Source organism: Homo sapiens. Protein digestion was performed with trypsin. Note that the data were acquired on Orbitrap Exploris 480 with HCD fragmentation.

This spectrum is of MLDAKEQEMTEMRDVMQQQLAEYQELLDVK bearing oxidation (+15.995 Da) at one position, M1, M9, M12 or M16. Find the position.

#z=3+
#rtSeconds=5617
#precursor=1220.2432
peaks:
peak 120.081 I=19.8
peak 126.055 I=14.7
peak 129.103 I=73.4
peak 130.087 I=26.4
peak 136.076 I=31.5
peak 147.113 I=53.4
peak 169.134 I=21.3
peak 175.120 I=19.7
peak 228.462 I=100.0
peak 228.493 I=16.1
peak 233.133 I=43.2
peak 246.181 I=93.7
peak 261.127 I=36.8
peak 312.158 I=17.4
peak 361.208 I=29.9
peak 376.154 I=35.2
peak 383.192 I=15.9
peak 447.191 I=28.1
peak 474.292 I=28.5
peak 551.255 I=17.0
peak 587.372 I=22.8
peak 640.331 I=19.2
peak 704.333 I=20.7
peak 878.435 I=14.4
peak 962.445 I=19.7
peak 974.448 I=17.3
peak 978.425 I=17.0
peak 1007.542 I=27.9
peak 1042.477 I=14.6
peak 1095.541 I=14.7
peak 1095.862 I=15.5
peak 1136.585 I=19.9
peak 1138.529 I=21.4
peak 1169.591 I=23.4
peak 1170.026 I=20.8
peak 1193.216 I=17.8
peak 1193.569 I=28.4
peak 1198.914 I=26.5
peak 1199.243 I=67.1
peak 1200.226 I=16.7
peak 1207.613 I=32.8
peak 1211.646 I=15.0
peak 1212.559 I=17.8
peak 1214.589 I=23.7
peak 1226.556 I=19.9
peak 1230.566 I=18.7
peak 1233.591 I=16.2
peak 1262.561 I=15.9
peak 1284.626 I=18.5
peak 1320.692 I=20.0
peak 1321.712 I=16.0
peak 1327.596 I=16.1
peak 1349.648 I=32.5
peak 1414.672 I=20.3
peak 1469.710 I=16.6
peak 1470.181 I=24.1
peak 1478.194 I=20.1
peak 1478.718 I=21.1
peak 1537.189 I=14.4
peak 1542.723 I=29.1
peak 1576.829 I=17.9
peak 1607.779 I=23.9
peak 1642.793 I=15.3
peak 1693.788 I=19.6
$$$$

The modification is on M1: M(ox)LDAKEQEMTEMRDVMQQQLAEYQELLDVK. The ion evidence from b2 at 261.127, b3 at 376.154 and y22++ at 1349.648 matches a modified M1 and not a modification on M9. Ion evidence (b2 at 261.127, b3 at 376.154 and y22++ at 1349.648) fits M1, not M12. What is seen for b2 at 261.127, b3 at 376.154 and y22++ at 1349.648 fits M1 and does not fit M16.

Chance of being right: 0.99
Peaks accounted for: 147.113 y1 | 246.181 y2 | 361.208 y3 | 474.292 y4 | 587.372 y5 | 1007.542 y8 | 1136.585 y9 | 1207.613 y10 | 1320.692 y11 | 1576.829 y13 | 1233.591 y20++ | 1349.648 y22++ | 1478.194 y24++ | 1542.723 y25++ | 261.127 b2 | 376.154 b3 | 447.191 b4 | 704.333 b6 | 1170.026 b19++ | 1226.556 b20++ | 129.103 y1-H2O | 130.087 y1-NH3 | 312.158 b3-CH4SO | 383.192 b4-CH4SO | 640.331 b6-CH4SO | 233.133 a2 | 1198.914 prec-CH4SO+++ | 136.076 immonium Y | 1199.243 prec-CH4SO+++ isotope